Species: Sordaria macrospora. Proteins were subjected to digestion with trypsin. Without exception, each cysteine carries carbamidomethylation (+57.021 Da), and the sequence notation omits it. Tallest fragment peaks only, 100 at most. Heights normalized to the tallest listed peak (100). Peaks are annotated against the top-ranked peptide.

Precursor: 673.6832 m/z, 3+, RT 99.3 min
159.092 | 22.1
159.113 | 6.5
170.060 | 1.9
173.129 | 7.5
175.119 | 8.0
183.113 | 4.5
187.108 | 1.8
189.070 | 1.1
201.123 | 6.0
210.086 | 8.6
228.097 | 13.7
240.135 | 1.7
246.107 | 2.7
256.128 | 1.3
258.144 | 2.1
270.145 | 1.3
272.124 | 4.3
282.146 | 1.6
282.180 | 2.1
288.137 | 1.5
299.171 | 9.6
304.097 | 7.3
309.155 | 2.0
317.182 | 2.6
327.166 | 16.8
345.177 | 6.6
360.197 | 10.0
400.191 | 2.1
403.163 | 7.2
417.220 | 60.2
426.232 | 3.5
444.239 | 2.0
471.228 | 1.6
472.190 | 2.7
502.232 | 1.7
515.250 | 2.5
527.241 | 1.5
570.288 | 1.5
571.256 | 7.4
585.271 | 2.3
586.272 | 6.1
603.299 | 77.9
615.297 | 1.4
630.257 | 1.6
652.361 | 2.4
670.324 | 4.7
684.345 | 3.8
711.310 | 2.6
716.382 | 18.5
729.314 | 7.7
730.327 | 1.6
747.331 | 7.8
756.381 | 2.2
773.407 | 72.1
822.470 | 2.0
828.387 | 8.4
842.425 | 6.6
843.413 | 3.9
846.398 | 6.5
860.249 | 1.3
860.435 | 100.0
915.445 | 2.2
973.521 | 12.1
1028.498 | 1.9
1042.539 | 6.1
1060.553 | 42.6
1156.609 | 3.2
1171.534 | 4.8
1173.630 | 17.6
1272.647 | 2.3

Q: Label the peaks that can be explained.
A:
| m/z | ion |
|---|---|
| 159.092 | imm. W |
| 159.113 | SV-CO internal |
| 173.129 | LS-CO internal |
| 175.119 | y1 |
| 183.113 | LS-H2O internal |
| 187.108 | SV internal |
| 189.070 | GM internal |
| 201.123 | LS internal |
| 228.097 | b3-H2O |
| 240.135 | LSG-H2O internal |
| 246.107 | b3 |
| 258.144 | LSG internal |
| 272.124 | VDG internal |
| 288.137 | GMV internal |
| 304.097 | DGM internal |
| 317.182 | a4 |
| 327.166 | b4-H2O |
| 345.177 | b4 |
| 360.197 | y3 |
| 400.191 | y4-NH3 |
| 403.163 | VDGM internal |
| 417.220 | y4 |
| 426.232 | b5-H2O |
| 444.239 | b5 |
| 586.272 | y5-NH3 |
| 603.299 | y5 |
| 716.382 | y6 |
| 729.314 | b8-H2O |
| 747.331 | b8 |
| 756.381 | y7-NH3 |
| 773.407 | y7 |
| 828.387 | b9-H2O |
| 842.425 | y8-H2O |
| 843.413 | y8-NH3 |
| 846.398 | b9 |
| 860.435 | y8 |
| 973.521 | y9 |
| 1028.498 | b11-H2O |
| 1042.539 | y10-H2O |
| 1060.553 | y10 |
| 1156.609 | y11-NH3 |
| 1173.630 | y11 |

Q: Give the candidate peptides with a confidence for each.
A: {"ASSVVDGMVLSLSGLWGGQR": "99%"}

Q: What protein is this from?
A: NAD(P)-binding domain-containing protein (SMACR_05872, A0A8S8ZKC5), residues 179 to 198.

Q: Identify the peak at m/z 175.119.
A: Peak at m/z 175.119, assigned y1: the last residue (R), charge 1+.

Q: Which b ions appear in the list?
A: b3, b4, b5, b8 and b9.